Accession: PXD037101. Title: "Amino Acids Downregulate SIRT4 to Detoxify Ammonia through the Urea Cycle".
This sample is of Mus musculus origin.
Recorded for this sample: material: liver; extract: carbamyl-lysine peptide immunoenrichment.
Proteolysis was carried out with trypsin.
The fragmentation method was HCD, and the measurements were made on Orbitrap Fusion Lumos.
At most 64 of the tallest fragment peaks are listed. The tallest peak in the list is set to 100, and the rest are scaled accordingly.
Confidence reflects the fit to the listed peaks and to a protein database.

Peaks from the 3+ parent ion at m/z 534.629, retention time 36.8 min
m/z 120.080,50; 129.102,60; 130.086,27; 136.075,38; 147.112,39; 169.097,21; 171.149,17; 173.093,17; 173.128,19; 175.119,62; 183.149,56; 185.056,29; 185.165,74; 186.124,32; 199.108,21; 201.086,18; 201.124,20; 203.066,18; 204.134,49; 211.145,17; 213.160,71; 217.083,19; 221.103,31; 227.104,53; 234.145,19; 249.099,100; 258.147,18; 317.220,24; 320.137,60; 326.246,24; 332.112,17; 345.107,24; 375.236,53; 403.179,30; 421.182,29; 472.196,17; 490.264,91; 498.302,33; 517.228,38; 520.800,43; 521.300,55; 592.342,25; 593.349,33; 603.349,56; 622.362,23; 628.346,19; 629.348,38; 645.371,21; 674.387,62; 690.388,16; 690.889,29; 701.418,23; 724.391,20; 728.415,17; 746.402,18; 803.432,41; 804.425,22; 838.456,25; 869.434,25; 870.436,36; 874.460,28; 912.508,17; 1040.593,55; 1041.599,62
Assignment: VNK(+57.02)VMVAEALDISR (prob. 60%); alternatively (+57.02)-VNKVMVAEALDISR (prob. 10%)
Peak assignments for the leading candidate:
y1	175.12
a2	186.12
y3	375.24
y4	490.26
b4	498.30
y5	603.35
b5	629.35
y6	674.39
b6	728.42
y7	803.43
y8	874.46